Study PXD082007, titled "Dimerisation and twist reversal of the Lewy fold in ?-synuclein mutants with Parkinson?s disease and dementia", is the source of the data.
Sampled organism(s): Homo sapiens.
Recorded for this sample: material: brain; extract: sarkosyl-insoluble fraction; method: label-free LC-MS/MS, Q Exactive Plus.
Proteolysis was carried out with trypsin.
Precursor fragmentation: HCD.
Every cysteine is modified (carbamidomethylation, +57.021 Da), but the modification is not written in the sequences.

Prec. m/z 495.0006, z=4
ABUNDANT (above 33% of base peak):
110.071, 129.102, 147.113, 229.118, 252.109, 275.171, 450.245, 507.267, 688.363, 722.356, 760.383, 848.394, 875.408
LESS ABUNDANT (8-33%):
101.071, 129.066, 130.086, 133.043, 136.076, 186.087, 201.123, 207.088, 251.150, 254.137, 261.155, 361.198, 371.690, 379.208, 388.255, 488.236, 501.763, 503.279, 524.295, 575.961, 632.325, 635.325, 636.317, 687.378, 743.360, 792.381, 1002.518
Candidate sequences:
* HNPGKPGEGTPISSREGEK (good)
Mods: none
Mass error: +1.1 ppm
Cleavages seen: 5 of 18
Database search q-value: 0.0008
Protein match: Zinc finger CCCH domain-containing protein 7B (ZC3H7B, Q9UGR2)
Order not fixed by the main ion series: H1-N2, P3-K5, P6-T10, P11-I12, S13-E18
Assignments:
- imm H, 110.071
- y1-H2O, 129.102
- b2, 252.109
- y1, 147.113
- y14++, 722.356
- y1-NH3, 130.086
- y7, 792.381
- y17+++, 575.961
- y9++, 501.763
- y9, 1002.518
- b10++, 488.236
- y12-H2O++, 636.317